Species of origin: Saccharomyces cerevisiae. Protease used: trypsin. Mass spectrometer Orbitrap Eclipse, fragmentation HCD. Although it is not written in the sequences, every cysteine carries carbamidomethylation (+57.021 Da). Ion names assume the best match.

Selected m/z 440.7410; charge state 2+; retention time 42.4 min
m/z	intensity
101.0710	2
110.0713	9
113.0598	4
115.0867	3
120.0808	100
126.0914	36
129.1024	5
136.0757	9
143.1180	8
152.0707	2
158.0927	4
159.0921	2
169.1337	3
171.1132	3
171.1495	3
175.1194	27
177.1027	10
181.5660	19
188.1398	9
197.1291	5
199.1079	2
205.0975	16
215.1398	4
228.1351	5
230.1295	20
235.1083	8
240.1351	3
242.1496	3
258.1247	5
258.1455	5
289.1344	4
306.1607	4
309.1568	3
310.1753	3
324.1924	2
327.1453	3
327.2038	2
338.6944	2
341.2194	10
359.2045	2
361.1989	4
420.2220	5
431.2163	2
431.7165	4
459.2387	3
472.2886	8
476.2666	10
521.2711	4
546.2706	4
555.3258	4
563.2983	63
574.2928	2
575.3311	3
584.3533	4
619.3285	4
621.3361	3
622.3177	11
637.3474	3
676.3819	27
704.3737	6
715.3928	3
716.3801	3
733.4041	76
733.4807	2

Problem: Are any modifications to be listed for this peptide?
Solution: Yes. Mods: acetylation on K5.

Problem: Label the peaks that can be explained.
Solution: 120.0808 is immonium F | 733.4041 is y6 | 563.2983 is y4 | 126.0914 is immonium K(ac)-NH3 | 676.3819 is y5 | 175.1194 is y1 | 205.0975 is b2 | 476.2666 is y3 | 177.1027 is a2 | 143.1180 is immonium K(ac) | 258.1455 is internal-SK[+42.0106] | 289.1344 is y2-NH3 | 306.1607 is y2 | 158.0927 is y1-NH3 | 546.2706 is y4-NH3 | 171.1132 is internal-GL | 715.3928 is y6-H2O | 459.2387 is y3-NH3 | 716.3801 is y6-NH3 | 240.1351 is internal-SK[+42.0106]-H2O | 338.6944 is y5^2

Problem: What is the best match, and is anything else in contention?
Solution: FGLSK[+42.0106]MR
Confidence: very high

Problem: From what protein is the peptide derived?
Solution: DNA-directed RNA polymerase III subunit RPC1 (RPO31, P04051), residues 1374 to 1380.

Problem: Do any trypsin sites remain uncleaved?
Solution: There are none.

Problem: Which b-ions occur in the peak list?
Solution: b2.

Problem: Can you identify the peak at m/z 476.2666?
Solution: The ion y3 gives the peak at m/z 476.2666; it corresponds to the last 3 residues (KMR), charge 1+.